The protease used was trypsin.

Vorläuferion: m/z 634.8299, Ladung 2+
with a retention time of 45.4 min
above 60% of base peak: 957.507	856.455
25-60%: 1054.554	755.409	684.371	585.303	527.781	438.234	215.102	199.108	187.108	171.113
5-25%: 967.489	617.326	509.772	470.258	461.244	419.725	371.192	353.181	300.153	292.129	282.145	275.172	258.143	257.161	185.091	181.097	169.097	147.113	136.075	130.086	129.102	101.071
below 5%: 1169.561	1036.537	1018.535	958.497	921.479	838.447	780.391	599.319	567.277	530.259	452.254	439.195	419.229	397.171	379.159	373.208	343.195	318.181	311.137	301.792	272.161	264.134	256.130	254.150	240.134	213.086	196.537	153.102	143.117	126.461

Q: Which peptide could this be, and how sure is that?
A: VDPTTAVFYQK
Certainty: almost certain, 99%
Also possible: n/a

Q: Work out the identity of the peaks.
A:
m/z 856.455: y7+
m/z 957.507: y8+
m/z 755.409: y6+
m/z 585.303: y4+
m/z 527.781: y9++
m/z 171.113: int. AV
m/z 684.371: y5+
m/z 1054.554: y9+
m/z 199.108: int. PT
m/z 438.234: y3+
m/z 187.108: a2+
m/z 215.102: b2+
m/z 282.145: int. PTT-H2O
m/z 470.258: int. PTTAV
m/z 275.172: y2+
m/z 147.113: y1+
m/z 371.192: int. PTTA
m/z 181.097: int. PT-H2O
m/z 258.143: y2-NH3+
m/z 129.102: y1-H2O+
m/z 617.326: int. PTTAVF
m/z 292.129: int. YQ
m/z 257.161: y2-H2O+
m/z 136.075: Imm-Y
m/z 185.091: int. DP-CO
m/z 130.086: y1-NH3+
m/z 300.153: int. PTT
m/z 419.725: y7-H2O++
m/z 101.071: Imm-Q
m/z 143.117: int. AV-CO
m/z 1036.537: y9-H2O+
m/z 439.195: int. FYQ
m/z 838.447: y7-H2O+
m/z 213.086: int. DP
m/z 264.134: int. YQ-CO
m/z 311.137: int. FY
m/z 272.161: int. TAV
m/z 254.150: int. TAV-H2O
m/z 567.277: b6-H2O+
m/z 419.229: int. TAVF
m/z 373.208: int. TTAV
m/z 318.181: int. AVF

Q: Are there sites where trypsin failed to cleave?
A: None were missed.

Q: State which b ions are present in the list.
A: b2.

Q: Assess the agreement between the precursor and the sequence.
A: The theoretical value, m/z 634.8297, yields a relative error of +0.3 ppm.